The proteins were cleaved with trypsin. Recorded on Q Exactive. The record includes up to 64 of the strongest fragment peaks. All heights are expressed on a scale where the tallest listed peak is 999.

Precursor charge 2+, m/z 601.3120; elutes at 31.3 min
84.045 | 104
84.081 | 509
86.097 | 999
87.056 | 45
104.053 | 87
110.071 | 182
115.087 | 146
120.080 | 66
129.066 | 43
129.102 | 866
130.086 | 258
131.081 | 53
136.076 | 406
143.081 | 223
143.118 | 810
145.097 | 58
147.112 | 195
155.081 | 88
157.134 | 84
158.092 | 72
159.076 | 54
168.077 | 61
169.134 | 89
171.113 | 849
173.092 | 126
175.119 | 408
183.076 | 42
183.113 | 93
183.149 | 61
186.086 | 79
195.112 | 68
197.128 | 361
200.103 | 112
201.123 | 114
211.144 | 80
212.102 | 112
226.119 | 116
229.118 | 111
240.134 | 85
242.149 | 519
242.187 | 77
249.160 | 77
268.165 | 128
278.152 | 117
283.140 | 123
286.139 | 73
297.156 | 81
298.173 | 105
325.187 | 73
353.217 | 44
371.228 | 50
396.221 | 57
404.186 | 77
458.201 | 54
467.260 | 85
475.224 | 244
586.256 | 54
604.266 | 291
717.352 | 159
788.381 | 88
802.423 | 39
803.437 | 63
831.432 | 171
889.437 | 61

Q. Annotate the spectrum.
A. y1 = 175.119, y3 = 404.186, y4 = 475.224, y5 = 604.266, y6 = 717.352, y7 = 788.381, y8 = 889.437, b2 = 171.113, b3 = 242.149, y1-NH3 = 158.092, y4-NH3 = 458.201, y5-H2O = 586.256, b5-H2O = 396.221, b6-H2O = 467.260, a2 = 143.118, internal AA-CO = 115.087, internal AA = 143.081, internal AT-CO = 145.097, internal AT-H2O = 155.081, internal AT = 173.092, internal AN = 186.086, Imm-E-H2O = 84.045, Imm-L/I = 86.097, Imm-N = 87.056

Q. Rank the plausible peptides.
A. GLAATAIEANDR - 0.99

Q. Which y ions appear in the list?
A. y1, y3, y4, y5, y6, y7 and y8.

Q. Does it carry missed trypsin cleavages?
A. No.

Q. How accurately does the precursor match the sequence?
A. That is an error of -0.3 ppm, since the calculated m/z is 601.3122.